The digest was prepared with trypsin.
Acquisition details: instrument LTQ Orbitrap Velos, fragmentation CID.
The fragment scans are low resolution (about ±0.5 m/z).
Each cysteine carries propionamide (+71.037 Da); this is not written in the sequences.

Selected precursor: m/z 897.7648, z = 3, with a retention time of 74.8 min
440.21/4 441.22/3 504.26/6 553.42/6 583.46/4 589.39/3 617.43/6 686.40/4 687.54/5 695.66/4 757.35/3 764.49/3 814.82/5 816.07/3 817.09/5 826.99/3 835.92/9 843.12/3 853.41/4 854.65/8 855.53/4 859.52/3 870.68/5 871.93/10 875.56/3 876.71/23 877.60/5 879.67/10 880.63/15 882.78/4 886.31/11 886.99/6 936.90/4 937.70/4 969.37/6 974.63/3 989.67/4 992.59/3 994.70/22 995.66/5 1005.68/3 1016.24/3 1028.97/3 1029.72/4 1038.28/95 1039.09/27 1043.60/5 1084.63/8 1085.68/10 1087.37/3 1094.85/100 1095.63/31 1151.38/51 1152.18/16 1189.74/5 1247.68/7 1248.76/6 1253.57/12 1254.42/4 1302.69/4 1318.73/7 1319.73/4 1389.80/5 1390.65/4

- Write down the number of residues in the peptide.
  Length: 26 residues.

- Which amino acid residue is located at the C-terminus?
  Lysine (K)

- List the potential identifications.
  GEGM[Oxidation]ILSDAVEAIAAYDDGTIDLHAK
Chance of being right: 0.99

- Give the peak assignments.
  {"b(5)": 504.26, "y(5)": 583.46, "b(6)": 617.43, "y(13)^2": 695.66, "y(24)^3": 835.92, "y(8)": 854.65, "y(8) iso1": 855.53, "y(19)^2": 994.70, "y(20)^2": 1038.28, "y(10)": 1084.63, "y(21)-18^2": 1085.68, "y(21)^2": 1094.85, "y(22)^2": 1151.38, "b(12)": 1189.74, "y(11)": 1247.68, "y(11) iso1": 1248.76, "y(24)^2": 1253.57, "b(13)": 1302.69, "y(12)": 1318.73, "y(12) iso1": 1319.73, "y(13)": 1389.80, "y(13) iso1": 1390.65}

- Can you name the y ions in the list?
  y5, y8, y10, y11, y12, y13, y19, y20, y21, y22 and y24.

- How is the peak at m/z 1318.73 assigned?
  The peak at m/z 1318.73 comes from y(12), that is, the last 12 residues (AYDDGTIDLHAK), charge 1+.

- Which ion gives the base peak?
  The identity of the m/z 1094.85 peak is y(21)^2: the last 21 residues (LSDAVEAIAAYDDGTIDLHAK), charge 2+.